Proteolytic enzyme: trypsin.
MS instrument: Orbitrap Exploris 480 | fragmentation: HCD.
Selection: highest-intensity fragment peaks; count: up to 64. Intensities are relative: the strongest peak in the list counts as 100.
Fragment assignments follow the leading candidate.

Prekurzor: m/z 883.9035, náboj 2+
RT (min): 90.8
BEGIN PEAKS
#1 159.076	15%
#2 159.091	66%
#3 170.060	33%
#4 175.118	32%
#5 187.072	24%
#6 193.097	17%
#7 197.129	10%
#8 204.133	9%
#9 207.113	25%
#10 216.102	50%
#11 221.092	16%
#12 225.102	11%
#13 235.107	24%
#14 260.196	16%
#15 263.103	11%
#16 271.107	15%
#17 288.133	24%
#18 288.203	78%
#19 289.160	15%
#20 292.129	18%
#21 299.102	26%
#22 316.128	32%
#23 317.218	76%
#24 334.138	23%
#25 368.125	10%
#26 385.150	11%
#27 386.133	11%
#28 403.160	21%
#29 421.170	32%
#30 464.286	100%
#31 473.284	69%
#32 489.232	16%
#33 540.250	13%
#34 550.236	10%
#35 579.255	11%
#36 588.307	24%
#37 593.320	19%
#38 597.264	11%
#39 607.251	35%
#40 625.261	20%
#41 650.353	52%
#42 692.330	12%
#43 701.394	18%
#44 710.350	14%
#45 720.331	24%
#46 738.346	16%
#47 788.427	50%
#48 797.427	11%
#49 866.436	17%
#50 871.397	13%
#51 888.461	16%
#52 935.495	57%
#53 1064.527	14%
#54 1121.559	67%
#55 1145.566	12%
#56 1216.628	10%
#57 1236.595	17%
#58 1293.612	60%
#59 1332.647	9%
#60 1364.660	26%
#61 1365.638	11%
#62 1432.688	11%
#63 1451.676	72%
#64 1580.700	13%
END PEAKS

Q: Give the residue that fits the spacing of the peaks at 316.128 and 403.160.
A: A difference of 87.032 is observed; it matches serine (S), residue mass 87.032.

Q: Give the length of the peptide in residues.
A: 16 amino acid residues.

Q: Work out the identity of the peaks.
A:
175.118: y1
289.160: y2
473.284: y4
588.307: y5
701.394: y6
788.427: y7
935.495: y8
1064.527: y9
1121.559: y10
1236.595: y11
1293.612: y12
1364.660: y13
1451.676: y14
1580.700: y15
316.128: b2
403.160: b3
385.150: b3-H2O
288.133: a2
159.076: internal SA
187.072: internal GE
207.113: internal FS-CO
235.107: internal FS
334.138: internal GEF
421.170: internal GEFS
159.091: Imm-W

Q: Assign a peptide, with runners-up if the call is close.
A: WESAGDGEFSIDAINR, probability 99%